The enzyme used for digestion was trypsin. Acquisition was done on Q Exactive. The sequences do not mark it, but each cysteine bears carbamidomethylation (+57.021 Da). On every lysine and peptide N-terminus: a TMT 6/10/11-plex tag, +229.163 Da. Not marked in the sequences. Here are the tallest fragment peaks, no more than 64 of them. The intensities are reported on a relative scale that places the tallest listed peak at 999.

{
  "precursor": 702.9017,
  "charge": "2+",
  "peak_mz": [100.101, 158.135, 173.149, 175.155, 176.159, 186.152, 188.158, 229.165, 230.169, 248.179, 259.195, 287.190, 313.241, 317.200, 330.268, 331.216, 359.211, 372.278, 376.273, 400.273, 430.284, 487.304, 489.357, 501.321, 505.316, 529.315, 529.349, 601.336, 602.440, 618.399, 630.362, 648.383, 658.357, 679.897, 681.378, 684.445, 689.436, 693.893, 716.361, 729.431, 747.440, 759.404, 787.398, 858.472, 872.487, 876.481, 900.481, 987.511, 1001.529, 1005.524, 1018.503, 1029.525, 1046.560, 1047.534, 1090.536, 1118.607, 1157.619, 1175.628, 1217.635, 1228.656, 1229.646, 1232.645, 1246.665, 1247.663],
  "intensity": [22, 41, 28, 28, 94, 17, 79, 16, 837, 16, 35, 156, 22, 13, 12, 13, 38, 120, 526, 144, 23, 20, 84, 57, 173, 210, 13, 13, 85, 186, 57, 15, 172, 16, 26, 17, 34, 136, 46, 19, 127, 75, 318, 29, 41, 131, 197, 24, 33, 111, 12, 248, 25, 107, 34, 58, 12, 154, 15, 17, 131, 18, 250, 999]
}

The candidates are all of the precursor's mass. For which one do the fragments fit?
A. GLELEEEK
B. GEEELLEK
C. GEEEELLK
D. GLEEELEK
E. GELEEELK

D fits best.

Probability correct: 0.99
Peak assignments:
230.169: tag ion
376.273: y1
787.398: b5
1029.525: b7
529.315: b3
900.481: b6
618.399: y3
505.316: y2
658.357: b4
287.190: b1
400.273: b2
693.893: parent-H2O(2+)
876.481: y5
747.440: y4
372.278: a2
1005.524: y6
759.404: a5
1118.607: y7
630.362: a4
501.321: a3
872.487: a6
259.195: a1
1001.529: a7
858.472: y5-H2O
987.511: y6-H2O
487.304: y2-H2O
729.431: y4-H2O